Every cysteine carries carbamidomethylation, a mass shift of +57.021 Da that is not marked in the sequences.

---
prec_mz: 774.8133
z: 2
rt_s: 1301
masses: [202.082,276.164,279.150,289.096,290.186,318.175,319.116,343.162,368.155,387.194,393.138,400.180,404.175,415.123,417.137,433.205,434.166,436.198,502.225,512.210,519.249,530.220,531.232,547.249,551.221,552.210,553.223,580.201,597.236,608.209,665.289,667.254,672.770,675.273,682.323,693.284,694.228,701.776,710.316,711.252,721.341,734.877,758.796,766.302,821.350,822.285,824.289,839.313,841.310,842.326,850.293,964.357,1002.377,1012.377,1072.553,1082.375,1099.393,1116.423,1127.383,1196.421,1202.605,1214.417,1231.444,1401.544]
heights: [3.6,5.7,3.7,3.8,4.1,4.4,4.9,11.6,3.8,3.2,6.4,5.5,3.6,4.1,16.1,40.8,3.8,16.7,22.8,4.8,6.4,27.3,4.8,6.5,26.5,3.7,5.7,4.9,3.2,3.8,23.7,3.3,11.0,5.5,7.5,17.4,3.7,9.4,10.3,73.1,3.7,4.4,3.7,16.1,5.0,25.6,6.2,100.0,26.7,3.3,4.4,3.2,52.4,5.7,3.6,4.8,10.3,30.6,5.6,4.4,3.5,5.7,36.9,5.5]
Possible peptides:
* FGLDNYQCDCTR (99%)
PTMs: only the fixed ones
Theoretical neutral mass: 1547.6133 Da
Precursor error: -0.8 ppm
Bonds covered: 10 of 11
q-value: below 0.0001
Organism: Mus musculus
Observed mass: 1547.612 Da
Peaks accounted for: 276.16 y2, 436.20 y3, 551.22 y4, 711.25 y5, 839.31 y6, 1002.38 y7, 1116.42 y8, 1231.44 y9, 672.77 y10(2+), 1401.54 y11, 433.21 b4, 547.25 b5, 710.32 b6, 694.23 y5-NH3, 822.29 y6-NH3, 1099.39 y8-NH3, 1214.42 y9-NH3, 530.22 b5-NH3, 693.28 b6-NH3, 821.35 b7-NH3, 290.19 a3, 682.32 a6, 766.30 parent-NH3(2+), 289.10 int(QC), 343.16 int(LDN), 393.14 int(DNY), 400.18 int(GLDN)

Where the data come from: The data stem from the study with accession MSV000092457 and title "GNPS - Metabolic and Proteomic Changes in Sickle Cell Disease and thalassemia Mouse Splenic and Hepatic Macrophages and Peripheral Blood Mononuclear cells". The sample is from Mus musculus. The sample: material: spleen macrophages; health: beta-thalassemia; genotype: Hbbth3/+ (heterozygous beta1/beta2 globin deletion). The peptides result from digestion with trypsin. These spectra were measured on timsTOF Pro 2.